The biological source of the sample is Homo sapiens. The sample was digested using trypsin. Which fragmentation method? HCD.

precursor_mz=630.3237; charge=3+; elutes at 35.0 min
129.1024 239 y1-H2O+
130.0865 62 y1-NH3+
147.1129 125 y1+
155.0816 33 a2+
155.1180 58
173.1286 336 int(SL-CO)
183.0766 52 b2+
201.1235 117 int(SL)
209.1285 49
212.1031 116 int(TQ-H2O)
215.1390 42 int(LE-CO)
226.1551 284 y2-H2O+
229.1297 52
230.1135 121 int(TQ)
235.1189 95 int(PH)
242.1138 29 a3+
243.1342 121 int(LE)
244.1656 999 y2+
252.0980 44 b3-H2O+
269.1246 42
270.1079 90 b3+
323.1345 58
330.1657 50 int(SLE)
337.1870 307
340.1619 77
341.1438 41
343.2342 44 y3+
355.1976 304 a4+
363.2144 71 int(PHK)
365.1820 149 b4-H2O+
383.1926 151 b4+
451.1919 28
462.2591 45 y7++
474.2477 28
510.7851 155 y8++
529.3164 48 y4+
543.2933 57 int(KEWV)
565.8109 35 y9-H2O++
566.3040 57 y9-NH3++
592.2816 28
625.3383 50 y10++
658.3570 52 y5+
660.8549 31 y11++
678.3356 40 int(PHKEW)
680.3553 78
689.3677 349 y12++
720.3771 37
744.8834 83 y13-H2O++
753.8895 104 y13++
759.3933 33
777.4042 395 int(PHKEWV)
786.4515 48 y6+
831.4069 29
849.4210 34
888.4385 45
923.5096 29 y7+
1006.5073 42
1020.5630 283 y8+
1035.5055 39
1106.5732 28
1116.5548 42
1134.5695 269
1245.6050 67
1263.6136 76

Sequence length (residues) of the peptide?
17 residues long.

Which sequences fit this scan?
(-17.03)-QASLEGATQPHKEWVPK (secure, 99%)

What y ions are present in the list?
y1, y2, y3, y4, y5, y6, y7, y8, y10, y11, y12 and y13.